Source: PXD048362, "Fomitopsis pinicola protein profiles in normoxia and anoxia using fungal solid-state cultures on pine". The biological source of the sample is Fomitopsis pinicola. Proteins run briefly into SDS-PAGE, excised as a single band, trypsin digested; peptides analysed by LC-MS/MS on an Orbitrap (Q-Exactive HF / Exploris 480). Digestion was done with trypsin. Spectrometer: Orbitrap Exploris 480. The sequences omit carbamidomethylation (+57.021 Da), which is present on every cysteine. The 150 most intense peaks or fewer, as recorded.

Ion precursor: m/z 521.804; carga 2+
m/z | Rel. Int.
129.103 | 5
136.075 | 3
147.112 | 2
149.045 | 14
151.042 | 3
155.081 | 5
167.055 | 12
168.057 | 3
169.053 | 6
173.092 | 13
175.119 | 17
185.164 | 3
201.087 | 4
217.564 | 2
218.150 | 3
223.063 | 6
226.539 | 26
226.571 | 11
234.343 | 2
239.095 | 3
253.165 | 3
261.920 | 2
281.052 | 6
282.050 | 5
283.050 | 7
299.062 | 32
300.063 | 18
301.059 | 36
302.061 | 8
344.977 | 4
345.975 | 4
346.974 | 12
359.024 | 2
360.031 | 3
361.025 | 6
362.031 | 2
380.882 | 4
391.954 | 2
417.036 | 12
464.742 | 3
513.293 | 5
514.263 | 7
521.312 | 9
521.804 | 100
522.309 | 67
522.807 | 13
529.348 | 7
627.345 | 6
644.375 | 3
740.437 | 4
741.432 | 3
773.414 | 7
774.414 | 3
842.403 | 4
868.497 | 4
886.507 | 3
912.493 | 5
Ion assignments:
  175.119 y1
  253.165 b2-NH3
  513.293 p-NH3 2+
  514.263 b4
  521.804 p 2+
  522.309 p 2+ iso1
  522.807 p 2+ iso2
  529.348 y4
  627.345 b5
  644.375 y5
  740.437 b6
  773.414 y6
  774.414 y6 iso1
  868.497 b7
  912.493 y7-NH3
ID: IREDLLQR 99%
Chemical formula: C44H79N15O14
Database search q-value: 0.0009
Neutral mass: 1041.593 Da
Stretches of unproven order: I1-R2